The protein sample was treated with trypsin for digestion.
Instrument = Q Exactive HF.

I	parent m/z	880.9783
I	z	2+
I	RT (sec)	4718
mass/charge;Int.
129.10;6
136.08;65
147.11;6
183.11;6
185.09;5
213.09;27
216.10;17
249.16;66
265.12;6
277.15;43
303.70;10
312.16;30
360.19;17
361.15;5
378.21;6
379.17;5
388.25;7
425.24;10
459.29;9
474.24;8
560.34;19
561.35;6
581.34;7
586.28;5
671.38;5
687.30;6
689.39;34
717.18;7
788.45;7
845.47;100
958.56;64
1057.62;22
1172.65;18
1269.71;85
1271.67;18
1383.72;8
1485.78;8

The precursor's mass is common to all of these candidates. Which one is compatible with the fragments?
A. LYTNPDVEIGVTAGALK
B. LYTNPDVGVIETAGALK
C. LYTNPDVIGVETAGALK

Pick C, LYTNPDVIGVETAGALK. Matched b and y ions per candidate: 11 for A, 12 for B and 14 for C.

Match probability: 99%
Marked peaks: y1 147.11; y4 388.25; y5 459.29; y6 560.34; y7 689.39; y8 788.45; y9 845.47; y10 958.56; y11 1057.62; y12 1172.65; y13 1269.71; y14 1383.72; b2 277.15; b3 378.21; y1-H2O 129.10; y7-H2O 671.38; b3-H2O 360.19; b4-H2O 474.24; b6-NH3 687.30; a2 249.16; PD-CO internal 185.09; PD internal 213.09; TN internal 216.10; YT internal 265.12; PDV internal 312.16; PDVI internal 425.24; Y immonium 136.08